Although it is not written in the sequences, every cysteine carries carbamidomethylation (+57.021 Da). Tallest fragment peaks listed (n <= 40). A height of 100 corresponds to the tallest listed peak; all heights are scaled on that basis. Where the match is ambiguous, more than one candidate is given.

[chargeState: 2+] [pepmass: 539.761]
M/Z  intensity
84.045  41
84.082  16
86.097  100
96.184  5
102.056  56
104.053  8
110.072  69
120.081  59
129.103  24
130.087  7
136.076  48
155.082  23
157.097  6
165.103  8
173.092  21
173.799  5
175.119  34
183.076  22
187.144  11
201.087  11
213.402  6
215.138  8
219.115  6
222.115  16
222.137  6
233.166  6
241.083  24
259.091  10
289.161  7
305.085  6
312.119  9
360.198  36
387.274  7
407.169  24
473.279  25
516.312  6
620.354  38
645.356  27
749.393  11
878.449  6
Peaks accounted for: immonium E-H2O (84.045), immonium L/I (86.097), a1 (102.056), immonium F (120.081), a2 (173.092), y1 (175.119), b2-H2O (183.076), b2 (201.087), int. EE-H2O (241.083), int. EE (259.091), y2 (289.161), b3-H2O (312.119), y3 (360.198), y4 (473.279), y5 (620.354), y6 (749.393), y7 (878.449)
Peptide call: EAEEFLANR
Confidence: firm, 99%
Other possibilities: none
Chemical formula: C46H71N13O17
Monoisotopic mass: 1077.5091 Da
Intensity explained: 59%
Protein match: Clathrin light chain (SMACR_04471, A0A8S8ZYA3)
Observed mass: 1077.507 Da

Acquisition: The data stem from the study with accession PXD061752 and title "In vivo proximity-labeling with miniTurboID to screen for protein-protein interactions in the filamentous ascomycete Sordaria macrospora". Origin (species): Sordaria macrospora. Experimental condition: material: mycelium, biotin affinity-enriched proteins; medium: Biomalt maize medium. The proteins were cleaved with trypsin. Instrument: Q Exactive HF. Fragments with a clear isotope pattern were recalculated as singly charged ions.